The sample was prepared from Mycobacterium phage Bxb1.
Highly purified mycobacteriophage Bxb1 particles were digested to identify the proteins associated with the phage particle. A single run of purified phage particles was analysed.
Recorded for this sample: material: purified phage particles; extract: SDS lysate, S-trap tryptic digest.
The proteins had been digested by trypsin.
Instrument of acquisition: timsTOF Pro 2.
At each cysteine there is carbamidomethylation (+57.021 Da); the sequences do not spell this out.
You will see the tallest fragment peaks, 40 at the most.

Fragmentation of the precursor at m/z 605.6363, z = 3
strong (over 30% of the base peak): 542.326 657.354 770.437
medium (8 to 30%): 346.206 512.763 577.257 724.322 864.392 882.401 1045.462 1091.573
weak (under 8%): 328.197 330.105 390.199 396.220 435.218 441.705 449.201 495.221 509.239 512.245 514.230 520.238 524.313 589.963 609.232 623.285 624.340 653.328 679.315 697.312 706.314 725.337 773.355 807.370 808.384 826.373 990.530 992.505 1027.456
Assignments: 328.20 [y3-H2O], 346.21 [y3], 396.22 [internal-PVQA], 435.22 [internal-TGYL], 441.71 [b8^2], 449.20 [internal-GYLD], 514.23 [b9-H2O^2], 542.33 [y5], 577.26 [b5], 657.35 [y6], 706.31 [b6-H2O], 724.32 [b6], 770.44 [y7], 807.37 [b7-H2O], 826.37 [b15-NH3^2], 864.39 [b8-H2O], 882.40 [b8], 990.53 [y9], 1027.46 [b9-H2O], 1045.46 [b9], 1091.57 [y10]
Best hit: TKDTMFTGYLDPVQAK - 0.99
Elemental formula: C81H127N19O26S; Intensity explained: 79%; Backbone bonds with an ion: 8 of 15; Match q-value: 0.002; Peptide ends: one end was not made by the enzyme; Order not shown by the fragments: T1-M5, P12-V13, Q14-K16